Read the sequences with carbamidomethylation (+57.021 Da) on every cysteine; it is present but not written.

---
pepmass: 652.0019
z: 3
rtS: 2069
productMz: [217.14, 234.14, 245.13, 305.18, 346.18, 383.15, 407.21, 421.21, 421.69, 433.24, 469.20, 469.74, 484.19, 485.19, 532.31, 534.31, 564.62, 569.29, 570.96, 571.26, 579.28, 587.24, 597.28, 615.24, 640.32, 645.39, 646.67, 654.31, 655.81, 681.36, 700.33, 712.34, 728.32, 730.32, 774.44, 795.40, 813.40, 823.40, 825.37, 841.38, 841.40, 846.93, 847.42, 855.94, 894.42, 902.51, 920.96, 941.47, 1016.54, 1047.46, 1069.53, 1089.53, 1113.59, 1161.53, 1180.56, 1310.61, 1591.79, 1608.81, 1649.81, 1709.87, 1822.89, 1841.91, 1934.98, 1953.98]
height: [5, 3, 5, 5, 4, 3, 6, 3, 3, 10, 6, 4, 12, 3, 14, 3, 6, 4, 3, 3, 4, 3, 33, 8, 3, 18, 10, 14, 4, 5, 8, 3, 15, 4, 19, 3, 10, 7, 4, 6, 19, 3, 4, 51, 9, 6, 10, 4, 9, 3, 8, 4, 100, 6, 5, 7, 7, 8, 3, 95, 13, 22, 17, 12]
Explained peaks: 1113.59 (y11+), 1709.87 (y16+), 774.44 (y7+), 841.40 (b7+), 645.39 (y6+), 728.32 (b6+), 532.31 (y5+), 1822.89 (y17-H2O+), 1953.98 (parent+), 433.24 (y4+), 920.96 (y17++), 1016.54 (y10+), 700.33 (a6+), 1608.81 (y15+), 823.40 (b7-H2O+), 1591.79 (y15-NH3+), 469.20 (internal-PGGQE), 902.51 (y8+), 305.18 (y3+), 217.14 (a2+), 245.13 (b2+), 1180.56 (b11+), 346.18 (b3+), 469.74 (b8++), 234.14 (y2+), 1649.81 (b15+), 383.15 (internal-MNH), 421.21 (b7++), 846.93 (y16-NH3++)
Best candidate: LMTMNHIPGGQELVQASK (50%); LMTMNHLPGGQELVQASK (50%)
I/L variants: identical fragment masses.
Precursor neutral mass: 1952.984 Da

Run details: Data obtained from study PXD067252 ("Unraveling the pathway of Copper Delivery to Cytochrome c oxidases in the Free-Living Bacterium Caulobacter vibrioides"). In terms of species, the sample is from Caulobacter vibrioides NA1000. Recorded for this sample: strain: NA1000; material: whole cells. The peptides come from proteins digested with trypsin. Instrument for these spectra: timsTOF Pro.